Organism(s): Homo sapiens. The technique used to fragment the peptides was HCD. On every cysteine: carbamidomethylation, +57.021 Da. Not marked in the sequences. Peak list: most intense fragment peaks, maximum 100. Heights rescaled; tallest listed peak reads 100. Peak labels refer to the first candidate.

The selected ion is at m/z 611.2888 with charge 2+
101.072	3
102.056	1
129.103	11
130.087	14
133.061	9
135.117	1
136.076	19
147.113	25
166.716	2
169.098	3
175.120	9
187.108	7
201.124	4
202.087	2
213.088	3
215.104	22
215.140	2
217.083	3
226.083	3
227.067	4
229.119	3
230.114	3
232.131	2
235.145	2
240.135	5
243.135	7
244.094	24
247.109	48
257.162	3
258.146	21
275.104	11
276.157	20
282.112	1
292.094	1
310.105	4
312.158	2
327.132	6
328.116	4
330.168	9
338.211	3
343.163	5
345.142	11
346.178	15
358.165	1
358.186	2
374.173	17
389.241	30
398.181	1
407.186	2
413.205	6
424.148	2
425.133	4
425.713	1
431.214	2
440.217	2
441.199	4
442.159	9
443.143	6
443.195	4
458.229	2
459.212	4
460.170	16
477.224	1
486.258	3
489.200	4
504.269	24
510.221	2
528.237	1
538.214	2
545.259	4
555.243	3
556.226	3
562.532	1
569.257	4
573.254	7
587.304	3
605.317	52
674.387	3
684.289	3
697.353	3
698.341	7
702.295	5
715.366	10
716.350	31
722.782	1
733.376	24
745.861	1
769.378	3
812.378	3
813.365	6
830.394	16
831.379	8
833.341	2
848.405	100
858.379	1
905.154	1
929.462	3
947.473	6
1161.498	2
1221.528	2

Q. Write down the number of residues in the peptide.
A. 10 residues long.

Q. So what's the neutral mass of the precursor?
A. 1220.563 Da, the result of (m/z minus 1.00728) times 2.

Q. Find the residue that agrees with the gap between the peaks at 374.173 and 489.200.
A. The gap is 115.027, which matches aspartate (D), residue mass 115.027.

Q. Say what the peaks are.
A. 147.11 y1, 276.16 y2, 389.24 y3, 504.27 y4, 605.32 y5, 733.38 y6, 848.41 y7, 947.47 y8, 275.10 b2, 374.17 b3, 489.20 b4, 833.34 b7, 129.10 y1-H2O, 130.09 y1-NH3, 258.15 y2-H2O, 486.26 y4-H2O, 587.30 y5-H2O, 715.37 y6-H2O, 716.35 y6-NH3, 358.19 y6-H2O++, 830.39 y7-H2O, 831.38 y7-NH3, 929.46 y8-H2O, 247.11 a2, 346.18 a3, 187.11 int(VD-CO), 201.12 int(DL-CO), 215.10 int(VD), 215.14 int(LE-CO), 217.08 int(TD), 229.12 int(DL), 230.11 int(QT), 243.14 int(LE), 244.09 int(DQ), 312.16 int(TDL-H2O), 327.13 int(DQT-H2O), 330.17 int(TDL), 343.16 int(VDQ), 345.14 int(DQT), 358.17 int(DLE), 458.23 int(QTDL), 459.21 int(TDLE), 460.17 int(DQTD), 101.07 imm(Q), 102.06 imm(E), 136.08 imm(Y)

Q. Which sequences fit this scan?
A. (pyro)-QYVDQTDLEK, near certain, 99%

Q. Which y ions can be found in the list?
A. y1, y2, y3, y4, y5, y6, y7 and y8.